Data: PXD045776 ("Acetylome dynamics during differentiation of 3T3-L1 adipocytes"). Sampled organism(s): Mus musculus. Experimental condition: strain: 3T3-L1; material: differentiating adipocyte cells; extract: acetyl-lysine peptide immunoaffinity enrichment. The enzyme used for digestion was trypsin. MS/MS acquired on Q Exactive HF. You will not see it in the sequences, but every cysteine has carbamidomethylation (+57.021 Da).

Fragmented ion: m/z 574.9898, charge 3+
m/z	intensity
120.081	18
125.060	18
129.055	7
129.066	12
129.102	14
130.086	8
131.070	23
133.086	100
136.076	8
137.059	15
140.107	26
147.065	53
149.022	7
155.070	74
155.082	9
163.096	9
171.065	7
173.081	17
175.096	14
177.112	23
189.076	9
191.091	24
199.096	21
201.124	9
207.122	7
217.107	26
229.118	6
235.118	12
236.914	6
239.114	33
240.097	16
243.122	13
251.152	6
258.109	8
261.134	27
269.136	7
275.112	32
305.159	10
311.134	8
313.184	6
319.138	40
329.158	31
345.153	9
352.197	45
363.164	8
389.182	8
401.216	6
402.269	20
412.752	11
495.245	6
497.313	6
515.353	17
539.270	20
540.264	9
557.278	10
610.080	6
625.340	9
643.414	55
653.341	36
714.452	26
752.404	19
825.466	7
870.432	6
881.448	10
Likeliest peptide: THLPGFVEQAGALK(+56.03)AK (confidence 0.85)
Modified residues: propionylation on K14
Elemental formula: C79H127N21O22
Precursor mass error: +0.6 ppm
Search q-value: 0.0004
Protein: Peroxiredoxin-5, mitochondrial (Prdx5, P99029)
Location: 99-114
Organism: Mus musculus
Measured neutral mass: 1721.948 Da
Residues whose order the peaks leave open: T1-H2, P4-F6, G11-A12, K14-K16
Marked peaks: 120.081 -> immonium F, 129.102 -> y1-H2O, 130.086 -> y1-NH3, 201.124 -> y2-NH3, 239.114 -> b2, 313.184 -> internal AGAL, 352.197 -> b3, 401.216 -> internal PGFV, 402.269 -> y3, 515.353 -> y4, 643.414 -> y6, 653.341 -> b6, 714.452 -> y7, 752.404 -> b7, 881.448 -> b8